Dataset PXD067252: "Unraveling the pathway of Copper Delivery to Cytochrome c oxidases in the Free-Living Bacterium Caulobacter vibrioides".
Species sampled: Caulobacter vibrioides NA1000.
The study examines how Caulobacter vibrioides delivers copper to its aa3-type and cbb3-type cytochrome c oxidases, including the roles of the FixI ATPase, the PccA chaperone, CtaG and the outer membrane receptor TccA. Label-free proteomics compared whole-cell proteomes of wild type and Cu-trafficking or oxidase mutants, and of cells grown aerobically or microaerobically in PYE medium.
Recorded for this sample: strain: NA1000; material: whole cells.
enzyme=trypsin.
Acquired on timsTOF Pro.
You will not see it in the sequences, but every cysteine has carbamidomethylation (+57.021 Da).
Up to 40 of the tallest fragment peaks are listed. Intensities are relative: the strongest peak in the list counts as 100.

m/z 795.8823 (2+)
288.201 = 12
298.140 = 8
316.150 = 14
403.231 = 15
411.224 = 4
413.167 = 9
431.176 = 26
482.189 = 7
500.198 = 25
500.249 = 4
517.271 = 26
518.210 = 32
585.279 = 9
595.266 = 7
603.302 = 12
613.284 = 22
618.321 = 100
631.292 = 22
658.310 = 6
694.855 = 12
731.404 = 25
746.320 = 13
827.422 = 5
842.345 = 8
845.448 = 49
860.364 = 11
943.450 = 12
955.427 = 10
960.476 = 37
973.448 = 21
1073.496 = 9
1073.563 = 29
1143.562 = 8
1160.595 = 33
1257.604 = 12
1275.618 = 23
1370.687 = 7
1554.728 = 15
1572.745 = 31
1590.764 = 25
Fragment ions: y2 288.201; y3 403.231; y4 517.271; y5 618.321; y6 731.404; y7 845.448; y8 960.476; y9 1073.563; y10 1160.595; y11 1275.618; y12++ 694.855; b3 316.150; b4 431.176; b5 518.210; b6 631.292; b7 746.320; b8 860.364; b9 973.448; y4-NH3 500.249; y8-NH3 943.450; y10-NH3 1143.562; y11-H2O 1257.604; y12-H2O 1370.687; b3-H2O 298.140; b4-H2O 413.167; b5-H2O 500.198; b6-H2O 613.284; a6 603.302; precursor 1590.764
Possible peptides:
  SDIDSLDNITNDLR: 99%
Explained intensity: 85% | Species: Caulobacter vibrioides | Order taken from the database: S1-D2, L13-R14